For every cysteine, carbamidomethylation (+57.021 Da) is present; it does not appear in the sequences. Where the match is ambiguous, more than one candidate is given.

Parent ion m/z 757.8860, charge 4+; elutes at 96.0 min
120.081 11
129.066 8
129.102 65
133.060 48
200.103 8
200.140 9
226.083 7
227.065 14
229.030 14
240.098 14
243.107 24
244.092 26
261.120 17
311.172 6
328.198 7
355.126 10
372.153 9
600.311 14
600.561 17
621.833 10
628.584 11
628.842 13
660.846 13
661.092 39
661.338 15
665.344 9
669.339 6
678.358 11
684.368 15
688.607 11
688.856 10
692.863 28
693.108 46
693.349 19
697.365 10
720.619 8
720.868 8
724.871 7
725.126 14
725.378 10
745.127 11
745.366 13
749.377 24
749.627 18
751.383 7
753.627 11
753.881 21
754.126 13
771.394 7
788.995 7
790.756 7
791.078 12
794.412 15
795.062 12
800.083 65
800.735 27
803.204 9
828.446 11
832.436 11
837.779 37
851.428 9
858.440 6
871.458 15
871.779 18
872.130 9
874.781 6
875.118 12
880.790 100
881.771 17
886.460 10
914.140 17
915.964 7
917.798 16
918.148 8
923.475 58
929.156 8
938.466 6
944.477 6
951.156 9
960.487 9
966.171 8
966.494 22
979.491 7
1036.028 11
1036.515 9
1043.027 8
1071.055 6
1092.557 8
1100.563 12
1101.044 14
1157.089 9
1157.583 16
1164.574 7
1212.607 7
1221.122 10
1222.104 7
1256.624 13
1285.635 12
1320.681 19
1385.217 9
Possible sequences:
* KAQLQDLNDRFASFIERVHELEQQN (very likely)
Chemical formula: C131H206N40O43
Mass error: -0.4 ppm
Matched intensity: 36%
Bond coverage: 11 of 24
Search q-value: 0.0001
Source protein: Neurofilament light polypeptide (NEFL, P07196)
Location: 91-115
Peak assignments:
133.060	y1
261.120	y2
771.394	y12²⁺
200.140	b2
328.198	b3
684.368	b6
665.344	b11²⁺
678.358	b17³⁺
800.083	b20³⁺
837.779	b21³⁺
1320.681	b22²⁺
880.790	b22³⁺
923.475	b23³⁺
966.171	b24³⁺
243.107	y2-H2O
244.092	y2-NH3
372.153	y3-NH3
688.856	y11-H2O²⁺
1164.574	y19-NH3²⁺
1285.635	y21-H2O²⁺
311.172	b3-NH3
753.627	precursor-NH3⁴⁺
120.081	immonium F
753.881	precursor-NH3⁴⁺ M+1
754.126	precursor-NH3⁴⁺ M+2

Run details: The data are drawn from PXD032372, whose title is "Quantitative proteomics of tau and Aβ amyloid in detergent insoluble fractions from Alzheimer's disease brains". This one is from Homo sapiens. Experimental condition: material: frontal cortex; clinical group: Alzheimer's disease. Digestion: Lys-N. MS/MS on Orbitrap Eclipse, fragmentation by HCD.